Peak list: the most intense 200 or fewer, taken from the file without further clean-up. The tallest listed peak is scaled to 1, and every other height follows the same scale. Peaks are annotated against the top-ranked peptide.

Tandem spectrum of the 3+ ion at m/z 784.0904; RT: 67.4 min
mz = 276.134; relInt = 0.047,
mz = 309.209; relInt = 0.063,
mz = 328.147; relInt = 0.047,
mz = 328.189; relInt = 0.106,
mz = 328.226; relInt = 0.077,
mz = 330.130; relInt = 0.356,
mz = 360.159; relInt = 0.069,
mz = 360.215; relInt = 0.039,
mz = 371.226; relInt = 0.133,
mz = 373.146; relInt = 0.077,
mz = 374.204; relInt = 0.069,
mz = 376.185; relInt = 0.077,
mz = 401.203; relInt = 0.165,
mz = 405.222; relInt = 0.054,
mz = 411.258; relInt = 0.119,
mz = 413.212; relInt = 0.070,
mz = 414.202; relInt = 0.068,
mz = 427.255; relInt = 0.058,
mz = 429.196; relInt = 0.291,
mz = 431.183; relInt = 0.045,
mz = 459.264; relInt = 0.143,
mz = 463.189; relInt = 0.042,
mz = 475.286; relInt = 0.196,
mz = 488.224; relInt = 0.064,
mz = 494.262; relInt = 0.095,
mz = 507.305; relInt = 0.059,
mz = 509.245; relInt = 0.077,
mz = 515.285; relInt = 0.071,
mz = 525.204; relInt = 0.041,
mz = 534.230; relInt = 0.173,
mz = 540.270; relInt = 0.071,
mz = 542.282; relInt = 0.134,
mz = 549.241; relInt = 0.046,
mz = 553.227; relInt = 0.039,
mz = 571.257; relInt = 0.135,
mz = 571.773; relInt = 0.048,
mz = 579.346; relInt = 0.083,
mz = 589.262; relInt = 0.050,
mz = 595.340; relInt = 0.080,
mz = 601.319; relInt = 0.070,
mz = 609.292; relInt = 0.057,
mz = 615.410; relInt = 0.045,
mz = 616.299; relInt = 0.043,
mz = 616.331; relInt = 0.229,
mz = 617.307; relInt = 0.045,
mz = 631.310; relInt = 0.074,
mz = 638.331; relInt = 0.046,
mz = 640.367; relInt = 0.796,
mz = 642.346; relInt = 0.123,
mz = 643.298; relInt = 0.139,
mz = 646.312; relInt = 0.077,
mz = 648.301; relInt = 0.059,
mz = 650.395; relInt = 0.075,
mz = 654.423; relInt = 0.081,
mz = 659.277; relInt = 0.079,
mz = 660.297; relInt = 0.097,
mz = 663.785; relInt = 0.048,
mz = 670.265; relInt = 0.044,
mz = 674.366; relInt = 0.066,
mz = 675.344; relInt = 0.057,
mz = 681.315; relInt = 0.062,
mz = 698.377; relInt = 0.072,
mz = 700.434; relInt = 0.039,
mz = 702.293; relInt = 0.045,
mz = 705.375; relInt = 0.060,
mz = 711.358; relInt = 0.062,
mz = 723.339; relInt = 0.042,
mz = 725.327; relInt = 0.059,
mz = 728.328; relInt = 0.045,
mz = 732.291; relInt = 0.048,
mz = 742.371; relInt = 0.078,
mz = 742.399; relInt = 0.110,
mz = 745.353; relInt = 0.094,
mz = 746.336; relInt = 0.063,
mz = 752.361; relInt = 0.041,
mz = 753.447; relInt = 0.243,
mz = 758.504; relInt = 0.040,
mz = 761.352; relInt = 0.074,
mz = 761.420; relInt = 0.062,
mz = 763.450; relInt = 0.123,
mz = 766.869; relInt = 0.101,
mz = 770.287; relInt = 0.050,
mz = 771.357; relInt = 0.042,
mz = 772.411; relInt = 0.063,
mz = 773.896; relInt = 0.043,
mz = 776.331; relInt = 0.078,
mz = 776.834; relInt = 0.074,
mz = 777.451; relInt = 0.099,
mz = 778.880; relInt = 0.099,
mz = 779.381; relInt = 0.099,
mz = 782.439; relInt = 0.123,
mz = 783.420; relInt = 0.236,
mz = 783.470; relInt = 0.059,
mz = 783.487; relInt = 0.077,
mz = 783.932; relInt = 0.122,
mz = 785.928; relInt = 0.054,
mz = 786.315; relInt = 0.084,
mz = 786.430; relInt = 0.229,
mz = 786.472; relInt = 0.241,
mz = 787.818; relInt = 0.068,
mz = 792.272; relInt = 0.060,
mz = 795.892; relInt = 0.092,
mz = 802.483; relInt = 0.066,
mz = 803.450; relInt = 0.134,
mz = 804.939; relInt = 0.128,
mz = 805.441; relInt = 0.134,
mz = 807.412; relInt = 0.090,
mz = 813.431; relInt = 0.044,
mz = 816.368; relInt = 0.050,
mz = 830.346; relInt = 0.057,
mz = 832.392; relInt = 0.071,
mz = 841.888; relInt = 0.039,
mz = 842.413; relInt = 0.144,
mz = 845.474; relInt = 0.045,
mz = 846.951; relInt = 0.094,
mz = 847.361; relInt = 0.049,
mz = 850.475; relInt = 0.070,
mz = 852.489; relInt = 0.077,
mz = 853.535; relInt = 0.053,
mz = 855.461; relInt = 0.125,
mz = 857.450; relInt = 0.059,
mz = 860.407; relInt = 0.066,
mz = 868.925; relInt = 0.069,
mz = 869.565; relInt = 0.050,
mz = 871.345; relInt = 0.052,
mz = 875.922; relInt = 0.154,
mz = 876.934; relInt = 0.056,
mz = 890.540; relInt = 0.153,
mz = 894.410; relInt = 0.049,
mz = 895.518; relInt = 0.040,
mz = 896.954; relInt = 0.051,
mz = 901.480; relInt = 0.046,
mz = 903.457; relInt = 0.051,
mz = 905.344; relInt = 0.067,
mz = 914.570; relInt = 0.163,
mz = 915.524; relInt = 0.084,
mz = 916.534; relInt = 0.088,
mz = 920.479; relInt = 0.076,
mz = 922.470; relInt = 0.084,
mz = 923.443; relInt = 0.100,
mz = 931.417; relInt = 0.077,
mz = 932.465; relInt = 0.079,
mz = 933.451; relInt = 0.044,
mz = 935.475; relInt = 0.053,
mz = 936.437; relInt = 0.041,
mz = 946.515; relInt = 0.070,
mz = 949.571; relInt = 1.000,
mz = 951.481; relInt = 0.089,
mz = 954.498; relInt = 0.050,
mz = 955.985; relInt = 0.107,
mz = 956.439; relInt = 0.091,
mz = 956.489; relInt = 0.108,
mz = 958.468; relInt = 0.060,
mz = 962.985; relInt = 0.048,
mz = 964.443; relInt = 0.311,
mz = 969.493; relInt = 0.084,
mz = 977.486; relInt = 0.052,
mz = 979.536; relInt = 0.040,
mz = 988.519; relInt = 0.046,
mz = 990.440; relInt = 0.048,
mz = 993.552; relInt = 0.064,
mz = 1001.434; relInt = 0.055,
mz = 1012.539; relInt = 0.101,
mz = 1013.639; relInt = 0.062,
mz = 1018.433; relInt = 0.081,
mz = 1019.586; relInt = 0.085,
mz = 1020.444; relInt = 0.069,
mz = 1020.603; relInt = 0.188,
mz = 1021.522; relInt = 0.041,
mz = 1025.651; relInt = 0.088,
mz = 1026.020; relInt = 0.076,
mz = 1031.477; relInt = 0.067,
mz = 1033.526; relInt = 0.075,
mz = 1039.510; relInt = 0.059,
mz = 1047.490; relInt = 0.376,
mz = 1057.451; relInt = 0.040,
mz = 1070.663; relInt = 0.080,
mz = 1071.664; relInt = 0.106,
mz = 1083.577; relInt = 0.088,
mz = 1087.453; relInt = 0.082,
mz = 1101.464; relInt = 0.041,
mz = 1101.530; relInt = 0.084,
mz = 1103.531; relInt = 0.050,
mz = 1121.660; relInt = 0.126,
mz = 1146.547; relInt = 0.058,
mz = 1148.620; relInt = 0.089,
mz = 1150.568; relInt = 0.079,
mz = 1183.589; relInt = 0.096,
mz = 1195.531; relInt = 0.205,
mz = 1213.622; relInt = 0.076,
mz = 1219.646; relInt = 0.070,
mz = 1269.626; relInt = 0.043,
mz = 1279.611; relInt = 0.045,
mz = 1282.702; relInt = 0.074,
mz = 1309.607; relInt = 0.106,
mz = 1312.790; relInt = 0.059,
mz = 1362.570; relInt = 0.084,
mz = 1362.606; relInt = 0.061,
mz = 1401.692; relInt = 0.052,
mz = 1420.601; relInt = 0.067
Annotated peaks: y6+ (640.37) | y7+ +I (753.45) | y9+ +PV (949.57) | y9++ (475.29) | y10+ +A (1020.60) | y11+ +T (1121.66) | y16++ (804.94) | y17++ +T (855.46) | b3+ +DVD (330.13) | b4+ +V (429.20) | b5+ +I (542.28) | b7+ +VT (742.40) | b14+ (1401.69) | y17-NH3++ (846.95) | a4+ (401.20) | DVI internal (328.19) | IVTP internal (411.26) | VDVI internal (427.26) | PPDAL internal (494.26) | PTTGMT internal (589.26) | y16++ isotope (805.44)
Top candidate: DVDVIVTPTTGMTAPVIPPDALK, probability 90%
Modifications: none | Calculated monoisotopic mass: 2349.2501 Da | Matched intensity: 24% | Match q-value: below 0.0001 | Measured neutral mass: 2349.249 Da | Order taken from the database: D1-D3, P8-M12, P15-V16, P18-K23

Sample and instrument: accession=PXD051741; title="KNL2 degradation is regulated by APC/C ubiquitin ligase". In terms of species, the sample is from Arabidopsis thaliana. Recorded for this sample: extract: IgG bead affinity purification, in-gel tryptic digest. Peptides were produced with trypsin as the protease. The mass spectrometer was maXis.